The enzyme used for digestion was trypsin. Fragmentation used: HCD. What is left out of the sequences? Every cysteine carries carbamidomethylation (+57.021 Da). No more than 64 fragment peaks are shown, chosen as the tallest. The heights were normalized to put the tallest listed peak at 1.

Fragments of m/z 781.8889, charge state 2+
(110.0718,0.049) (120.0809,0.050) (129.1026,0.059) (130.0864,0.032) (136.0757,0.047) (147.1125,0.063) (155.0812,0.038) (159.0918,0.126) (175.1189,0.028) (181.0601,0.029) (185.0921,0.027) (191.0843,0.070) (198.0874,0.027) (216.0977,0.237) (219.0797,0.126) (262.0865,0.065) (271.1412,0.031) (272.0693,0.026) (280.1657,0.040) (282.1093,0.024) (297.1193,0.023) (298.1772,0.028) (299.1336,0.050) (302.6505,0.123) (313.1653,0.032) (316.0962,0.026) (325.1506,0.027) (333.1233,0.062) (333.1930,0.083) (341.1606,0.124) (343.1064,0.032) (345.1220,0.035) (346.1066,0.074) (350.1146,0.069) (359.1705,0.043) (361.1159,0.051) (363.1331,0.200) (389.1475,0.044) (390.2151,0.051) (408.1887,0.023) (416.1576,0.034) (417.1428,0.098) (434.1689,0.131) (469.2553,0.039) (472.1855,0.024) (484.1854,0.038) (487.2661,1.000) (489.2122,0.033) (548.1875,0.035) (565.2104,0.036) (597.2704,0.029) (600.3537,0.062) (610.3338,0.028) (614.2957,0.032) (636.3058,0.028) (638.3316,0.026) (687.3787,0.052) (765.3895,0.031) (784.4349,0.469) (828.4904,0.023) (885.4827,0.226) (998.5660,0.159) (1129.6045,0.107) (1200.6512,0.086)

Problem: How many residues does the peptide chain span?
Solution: Residue count: 14.

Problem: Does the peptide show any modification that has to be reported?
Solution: Yes (oxidation on M3).

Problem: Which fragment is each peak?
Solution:
mz,ion
147.11,y1 +K
333.19,y2 +W
390.22,y3 +G
487.27,y4 +P
600.35,y5 +L
687.38,y6 +S
784.43,y7 +P
885.48,y8 +T
998.57,y9 +L
1129.60,y10 +M
1200.65,y11 +A
216.10,b2 +TN
363.13,b3 +M(+15.99)
434.17,b4 +A
565.21,b5 +M
129.10,y1-18
130.09,y1-17
469.26,y4-18
198.09,b2-18
299.13,b3-64
345.12,b3-18
346.11,b3-17
416.16,b4-18
417.14,b4-17
548.19,b5-17
614.30,b6-64
155.08,int(PG)
185.09,int(PS)
191.08,int(M(+15.99)A-28)
219.08,int(M(+15.99)A)
262.09,int(NM(+15.99))
280.17,int(PSL-18)
298.18,int(PSL)
333.12,int(NM(+15.99)A)
341.16,int(PGW)
638.33,int(PSLPGW)
159.09,Imm-W

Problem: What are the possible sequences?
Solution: TNM(+15.99)AMLTPSLPGWK 99%

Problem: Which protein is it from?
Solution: phosphoenolpyruvate carboxykinase (GTP) (I3NX80), residues 313 to 326; number of other genes with the same peptide: 2.